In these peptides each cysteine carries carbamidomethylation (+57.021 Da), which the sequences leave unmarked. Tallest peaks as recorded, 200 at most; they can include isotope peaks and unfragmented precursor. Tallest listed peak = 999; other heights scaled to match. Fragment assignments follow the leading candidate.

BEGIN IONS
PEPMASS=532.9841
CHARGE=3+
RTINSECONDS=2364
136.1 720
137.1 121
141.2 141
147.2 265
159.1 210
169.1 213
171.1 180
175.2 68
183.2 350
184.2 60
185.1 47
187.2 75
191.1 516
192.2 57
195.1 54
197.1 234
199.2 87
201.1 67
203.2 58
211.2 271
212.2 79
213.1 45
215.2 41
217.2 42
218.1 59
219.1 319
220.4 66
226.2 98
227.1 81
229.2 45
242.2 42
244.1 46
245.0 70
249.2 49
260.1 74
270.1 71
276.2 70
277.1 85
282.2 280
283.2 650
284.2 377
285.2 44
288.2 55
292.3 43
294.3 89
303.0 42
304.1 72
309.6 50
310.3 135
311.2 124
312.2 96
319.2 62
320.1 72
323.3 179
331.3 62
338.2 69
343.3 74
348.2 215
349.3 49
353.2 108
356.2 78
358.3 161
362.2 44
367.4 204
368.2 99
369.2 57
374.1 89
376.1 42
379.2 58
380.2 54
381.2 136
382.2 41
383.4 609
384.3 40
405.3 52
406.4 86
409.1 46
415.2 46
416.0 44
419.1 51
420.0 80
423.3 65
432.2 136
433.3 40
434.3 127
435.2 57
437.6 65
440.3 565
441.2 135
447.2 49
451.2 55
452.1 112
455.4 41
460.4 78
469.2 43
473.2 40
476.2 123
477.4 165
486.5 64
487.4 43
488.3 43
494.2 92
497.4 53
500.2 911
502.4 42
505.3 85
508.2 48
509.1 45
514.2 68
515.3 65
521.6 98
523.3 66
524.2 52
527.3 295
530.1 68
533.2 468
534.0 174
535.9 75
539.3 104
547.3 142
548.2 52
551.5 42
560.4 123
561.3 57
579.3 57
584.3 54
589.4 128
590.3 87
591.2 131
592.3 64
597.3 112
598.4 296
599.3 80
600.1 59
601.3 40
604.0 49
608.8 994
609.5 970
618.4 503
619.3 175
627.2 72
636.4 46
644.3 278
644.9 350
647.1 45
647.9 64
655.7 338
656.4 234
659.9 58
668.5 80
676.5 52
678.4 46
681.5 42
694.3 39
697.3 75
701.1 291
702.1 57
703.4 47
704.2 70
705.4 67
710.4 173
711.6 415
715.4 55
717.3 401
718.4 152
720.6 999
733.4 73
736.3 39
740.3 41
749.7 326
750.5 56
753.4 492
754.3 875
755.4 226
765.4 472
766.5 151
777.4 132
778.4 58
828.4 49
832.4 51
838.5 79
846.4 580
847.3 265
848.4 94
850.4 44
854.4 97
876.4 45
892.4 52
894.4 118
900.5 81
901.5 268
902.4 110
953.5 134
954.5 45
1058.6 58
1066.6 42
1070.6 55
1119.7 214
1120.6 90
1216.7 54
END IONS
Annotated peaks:
  147.2 y1 +K
  440.3 y4 +PPV
  539.3 y5 +V
  668.5 y6 +E
  765.4 y7 +P
  383.4 y7^2+
  894.4 y8 +E
  1119.7 y10 +PK
  560.4 y10^2+
  1216.7 y11 +P
  608.8 y11^2+
  406.4 y11^3+
  644.3 y12^2+ +A
  701.1 y13^2+ +L
  749.7 y14^2+ +P
  500.2 y14^3+
  197.1 b2 +VP
  310.3 b3 +L
  381.2 b4 +A
  703.4 b7 +PPK
  1058.6 b10 +EPE
  169.1 a2
  282.2 a3
  527.3 p-H2O^3+
  382.2 b4 iso1
  441.2 y4 iso1
  766.5 y7 iso1
  1120.6 y10 iso1
Leading candidate: VPLAPPKEPEVPPVK
Certainty: near certain, 99%
PTMs: none
Elemental formula: C76H125N17O20
Calculated mass: 1595.9287 Da
Precursor error: +1.1 ppm
Share of listed intensity explained: 25%
Backbone bonds with an ion: 11 of 14
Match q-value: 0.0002
Source protein: Isoform 12 of Titin (TTN, Q8WZ42-12)
Species: Homo sapiens
Order taken from the database: P6-K7, P12-V14

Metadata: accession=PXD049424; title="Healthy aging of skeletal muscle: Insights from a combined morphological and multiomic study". Organism: Homo sapiens. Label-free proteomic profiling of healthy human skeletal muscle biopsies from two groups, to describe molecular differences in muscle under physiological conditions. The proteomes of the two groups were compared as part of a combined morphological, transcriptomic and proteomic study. Cryosections lysed in SDS buffer with sonication, reduced (TCEP), alkylated (IAA), S-Trap trypsin digestion; nano-LC C18 120 min gradient, DIA acquisition on Orbitrap with iRT standards; MaxQuant library-based LFQ. The peptides result from digestion with trypsin. Spectra from Orbitrap Fusion Lumos, fragmentation method HCD. Expect fragment mass errors of up to 0.5 m/z.